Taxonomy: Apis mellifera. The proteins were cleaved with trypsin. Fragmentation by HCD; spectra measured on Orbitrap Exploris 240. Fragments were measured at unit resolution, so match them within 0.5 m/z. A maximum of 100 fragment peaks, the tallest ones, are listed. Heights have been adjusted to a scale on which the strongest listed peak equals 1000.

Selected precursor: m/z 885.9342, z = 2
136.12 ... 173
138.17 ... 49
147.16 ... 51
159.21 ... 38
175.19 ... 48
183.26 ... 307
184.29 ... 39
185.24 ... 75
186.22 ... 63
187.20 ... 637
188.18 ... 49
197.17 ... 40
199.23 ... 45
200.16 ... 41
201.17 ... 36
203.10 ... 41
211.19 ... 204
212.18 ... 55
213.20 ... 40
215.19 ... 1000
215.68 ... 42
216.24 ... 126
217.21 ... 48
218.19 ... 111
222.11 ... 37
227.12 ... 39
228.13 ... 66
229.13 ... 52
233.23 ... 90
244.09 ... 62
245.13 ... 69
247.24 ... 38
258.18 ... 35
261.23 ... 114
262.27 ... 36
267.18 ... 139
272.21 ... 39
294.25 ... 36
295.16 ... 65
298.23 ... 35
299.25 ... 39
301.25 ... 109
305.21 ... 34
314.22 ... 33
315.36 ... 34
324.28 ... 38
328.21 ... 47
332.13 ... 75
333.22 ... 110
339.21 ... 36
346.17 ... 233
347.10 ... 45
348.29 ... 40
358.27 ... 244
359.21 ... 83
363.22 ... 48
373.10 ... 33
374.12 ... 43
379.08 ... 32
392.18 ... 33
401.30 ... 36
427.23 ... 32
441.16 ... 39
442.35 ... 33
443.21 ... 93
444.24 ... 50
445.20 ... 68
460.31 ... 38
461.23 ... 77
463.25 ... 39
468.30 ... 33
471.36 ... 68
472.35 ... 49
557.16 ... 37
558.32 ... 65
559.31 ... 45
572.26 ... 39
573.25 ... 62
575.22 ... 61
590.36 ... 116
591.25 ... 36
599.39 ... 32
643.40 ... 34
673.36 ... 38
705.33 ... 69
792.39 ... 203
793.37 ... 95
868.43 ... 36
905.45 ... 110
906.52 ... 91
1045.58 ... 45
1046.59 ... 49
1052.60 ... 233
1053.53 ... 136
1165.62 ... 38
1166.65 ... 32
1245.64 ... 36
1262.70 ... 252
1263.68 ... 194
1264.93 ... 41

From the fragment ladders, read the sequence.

The precursor ion at m/z 885.9342 carries charge 2+, so its neutral mass is 1769.854 Da.

With water plus a proton (19.018) as the starting point, the y ladder from the C-terminus reads:
y1 147.16: +128.14 = K/Q
y2 218.19: +71.03 = A
y3 333.22: +115.03 = D
y4 461.23: +128.01 = K/Q
y5 590.36: +129.13 = E
y6 705.33: +114.97 = D
y7 792.39: +87.06 = S
y8 905.45: +113.06 = L/I
y9 1052.60: +147.15 = F
y10 1165.62: +113.02 = L/I
y11 1262.70: +97.08 = P
Delta (MH+ - last y): 508.16 = a stretch that the mass alone does not identify

Take a proton (1.007) as the start and read the b series from the N-terminus:
b2 215.19: +214.18 = a gap (could be D + V, or L/I + T, in either order)
b3 346.17: +130.98 = M

Across the two ladders, b 346.17 to the complement of y 1262.70: 163.00 = Y

Result: <gap 214.18>MYPLFLSDE(K/Q)DA(K/Q), incomplete where a mass is shown. L = Leu or Ile.

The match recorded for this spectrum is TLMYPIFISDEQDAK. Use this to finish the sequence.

- TL: calculated 214.132, observed 214.18
The peptide's calculated mass is 1769.855 Da.

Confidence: 99%
Labelled peaks:
136.12,Y immonium
147.16,y(1)
187.20,a(2)
197.17,b(2)-H2O
215.19,b(2)
218.19,y(2)
328.21,b(3)-H2O
333.22,y(3)
346.17,b(3)
443.21,y(4)-H2O
461.23,y(4)
590.36,y(5)
591.25,y(5) M+1
705.33,y(6)
792.39,y(7)
793.37,y(7) M+1
905.45,y(8)
1052.60,y(9)
1053.53,y(9) M+1
1165.62,y(10)
1166.65,y(10) M+1
1245.64,y(11)-NH3
1262.70,y(11)
1263.68,y(11) M+1